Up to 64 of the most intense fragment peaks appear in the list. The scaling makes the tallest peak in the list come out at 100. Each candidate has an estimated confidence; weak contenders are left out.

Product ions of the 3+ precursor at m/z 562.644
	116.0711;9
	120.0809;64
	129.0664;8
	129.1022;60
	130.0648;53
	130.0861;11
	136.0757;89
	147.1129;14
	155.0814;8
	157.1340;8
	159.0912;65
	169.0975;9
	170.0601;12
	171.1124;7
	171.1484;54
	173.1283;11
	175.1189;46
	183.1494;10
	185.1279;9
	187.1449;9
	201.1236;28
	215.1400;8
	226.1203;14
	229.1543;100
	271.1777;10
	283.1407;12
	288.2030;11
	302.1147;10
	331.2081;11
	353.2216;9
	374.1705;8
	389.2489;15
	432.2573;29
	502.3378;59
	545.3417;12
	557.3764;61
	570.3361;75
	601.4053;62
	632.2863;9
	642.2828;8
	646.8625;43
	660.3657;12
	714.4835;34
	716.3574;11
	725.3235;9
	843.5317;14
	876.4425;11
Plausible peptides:
1) VNQPFEQELVLTIR [high, 99%]
Formula: C76H124N20O23; Calculated monoisotopic mass: 1684.9148 Da; Explained intensity: 26%; Bond coverage: 7 of 13; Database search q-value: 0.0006; Protein: Rqc2 homolog RqcH (rqcH, A0AAX1K3R5); Position in protein: 27-40; Precursor neutral mass: 1684.910 Da
Interpreted peaks:
120.0809: Imm-F
175.1189: y1
271.1777: y2-NH3
288.2030: y2
374.1705: internal PFE
389.2489: y3
502.3378: y4
601.4053: y5
714.4835: y6
843.5317: y7

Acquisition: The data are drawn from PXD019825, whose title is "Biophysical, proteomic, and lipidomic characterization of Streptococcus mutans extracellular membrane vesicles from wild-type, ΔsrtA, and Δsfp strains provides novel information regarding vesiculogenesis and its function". The biological material was derived from Streptococcus mutans serotype C. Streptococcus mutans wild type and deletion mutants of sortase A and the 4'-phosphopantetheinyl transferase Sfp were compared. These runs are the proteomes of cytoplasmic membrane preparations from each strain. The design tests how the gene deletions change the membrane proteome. The sample: material: cytoplasmic membrane; medium: Terleckyj defined medium; genotype: srtA deletion. For digestion, trypsin was used. The experiment used Q Exactive HF as its mass spectrometer.